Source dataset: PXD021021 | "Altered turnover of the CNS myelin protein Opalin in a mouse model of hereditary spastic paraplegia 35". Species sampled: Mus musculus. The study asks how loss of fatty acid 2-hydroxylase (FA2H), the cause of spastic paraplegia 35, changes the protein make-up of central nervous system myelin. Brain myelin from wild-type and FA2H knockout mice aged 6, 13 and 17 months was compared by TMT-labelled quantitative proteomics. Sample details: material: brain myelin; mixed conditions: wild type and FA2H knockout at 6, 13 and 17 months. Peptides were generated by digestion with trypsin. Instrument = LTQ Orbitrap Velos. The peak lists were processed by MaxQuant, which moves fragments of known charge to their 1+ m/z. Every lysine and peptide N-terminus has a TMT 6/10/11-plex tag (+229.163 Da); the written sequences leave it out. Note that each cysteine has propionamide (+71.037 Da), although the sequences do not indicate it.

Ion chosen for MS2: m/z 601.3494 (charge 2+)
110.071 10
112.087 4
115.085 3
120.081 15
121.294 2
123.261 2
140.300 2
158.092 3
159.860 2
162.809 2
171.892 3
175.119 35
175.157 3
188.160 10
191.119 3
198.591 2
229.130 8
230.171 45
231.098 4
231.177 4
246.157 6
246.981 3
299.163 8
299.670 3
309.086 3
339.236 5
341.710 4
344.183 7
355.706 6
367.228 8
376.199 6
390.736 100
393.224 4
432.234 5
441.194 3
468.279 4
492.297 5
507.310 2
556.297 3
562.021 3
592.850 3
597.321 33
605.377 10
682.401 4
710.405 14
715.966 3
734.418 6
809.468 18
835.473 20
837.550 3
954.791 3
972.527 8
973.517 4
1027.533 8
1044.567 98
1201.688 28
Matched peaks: y1 +R 175.119; y2 +A 246.157; y3 +F 393.224; y4 +V 492.297; y5 +I 605.377; y6 +E 734.418; y7 +T 835.473; b1 +H 367.228; b2 +T 468.279; b3 +E 597.321; b4 +I 710.405; b4^2 355.706; b5 +V 809.468; y1-17 158.092; y2-17 229.130; y3-17 376.199; a1 339.236; parent 1201.688; internal TEI 344.183; imm. H 110.071; imm. R-17 112.087; imm. F 120.081; tag ion 230.171; tag ion+i 231.177
Peptide candidates:
- HTEIVFAR (prob. 99%)
PTMs: only the fixed ones
Formula: C52[13C]4H89N14[15N]O14
Error: +2.0 ppm
Matched intensity: 49%
Cleavages seen: 7 of 7
Observed mass: 1200.684 Da
Order not shown by the fragments: none